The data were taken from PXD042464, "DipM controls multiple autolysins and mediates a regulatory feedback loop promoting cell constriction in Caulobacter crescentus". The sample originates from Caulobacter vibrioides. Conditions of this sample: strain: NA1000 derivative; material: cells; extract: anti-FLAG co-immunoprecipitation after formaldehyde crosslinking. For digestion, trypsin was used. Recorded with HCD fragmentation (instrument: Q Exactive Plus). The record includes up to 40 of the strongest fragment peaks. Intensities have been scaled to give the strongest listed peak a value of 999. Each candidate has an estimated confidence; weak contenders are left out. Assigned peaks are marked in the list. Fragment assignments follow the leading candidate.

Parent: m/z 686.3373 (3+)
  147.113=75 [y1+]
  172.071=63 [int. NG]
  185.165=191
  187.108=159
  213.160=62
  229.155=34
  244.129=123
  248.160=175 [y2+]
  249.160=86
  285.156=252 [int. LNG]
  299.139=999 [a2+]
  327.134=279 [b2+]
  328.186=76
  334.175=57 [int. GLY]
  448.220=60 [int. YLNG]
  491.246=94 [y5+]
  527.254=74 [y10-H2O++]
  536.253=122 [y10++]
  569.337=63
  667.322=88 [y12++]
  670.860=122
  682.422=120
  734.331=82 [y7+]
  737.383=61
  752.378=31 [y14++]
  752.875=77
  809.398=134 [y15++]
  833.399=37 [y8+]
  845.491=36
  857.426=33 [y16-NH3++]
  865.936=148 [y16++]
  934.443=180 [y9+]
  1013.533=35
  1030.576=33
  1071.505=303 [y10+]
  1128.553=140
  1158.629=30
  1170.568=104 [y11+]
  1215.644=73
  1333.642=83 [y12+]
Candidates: {"YYLNGLYVHTVNEGGETK": "99%"}
Molecular formula: C93H137N23O30
Intensity explained: 70%
Backbone bonds with an ion: 12 of 17
Source protein: Beta sliding clamp (dnaN, B8GXP6)
Position in protein: 154-171
Protein's organism: Caulobacter vibrioides
Observed mass: 2055.990 Da
Order not fixed by the main ion series: G5-L6, N12-E13, G14-E16